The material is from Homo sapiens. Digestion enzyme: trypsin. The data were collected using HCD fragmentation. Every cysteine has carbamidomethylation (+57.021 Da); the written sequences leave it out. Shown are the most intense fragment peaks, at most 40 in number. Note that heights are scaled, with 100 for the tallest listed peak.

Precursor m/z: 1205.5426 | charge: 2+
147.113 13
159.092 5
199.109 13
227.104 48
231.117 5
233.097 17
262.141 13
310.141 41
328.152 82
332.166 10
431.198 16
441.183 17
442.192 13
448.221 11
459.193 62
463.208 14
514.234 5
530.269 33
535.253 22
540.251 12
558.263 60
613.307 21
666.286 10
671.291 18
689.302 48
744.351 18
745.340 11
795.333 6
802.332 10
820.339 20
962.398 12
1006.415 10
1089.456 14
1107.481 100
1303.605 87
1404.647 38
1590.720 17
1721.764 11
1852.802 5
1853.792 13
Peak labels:
* 147.11 = y1 +K
* 262.14 = y2 +D
* 448.22 = y3 +W
* 535.25 = y4 +S
* 666.29 = y5 +M
* 795.33 = y6 +E
* 1404.65 = y12
* 1590.72 = y13 +W
* 1721.76 = y14 +M
* 1852.80 = y15 +M
* 227.10 = b2 +PE
* 328.15 = b3 +T
* 459.19 = b4 +M
* 558.26 = b5 +V
* 689.30 = b6 +M
* 820.34 = b7 +M
* 1006.42 = b8 +W
* 1107.48 = b9 +T
* 1303.61 = b11 +PV
* 431.20 = y3-NH3
* 310.14 = b3-H2O
* 441.18 = b4-H2O
* 540.25 = b5-H2O
* 671.29 = b6-H2O
* 802.33 = b7-H2O
* 1089.46 = b9-H2O
* 199.11 = a2
* 530.27 = a5
* 231.12 = internal-MV
* 233.10 = internal-TM
* 332.17 = internal-TMV
* 442.19 = internal-PNTE
* 463.21 = internal-TMVM
* 159.09 = imm. W
Best match: PETMVMMWTPVPNTEMSWDK
Confidence in the match: 99%
Modified residues: none | Calculated mass: 2409.0513 Da | Precursor error: +8.0 ppm | Bonds covered: 15 of 19 | Protein match: Serine beta-lactamase-like protein LACTB, mitochondrial (LACTB, P83111) | Organism: Homo sapiens | Neutral mass: 2409.071 Da | Residues whose order the peaks leave open: P1-E2, P10-V11, P12-T14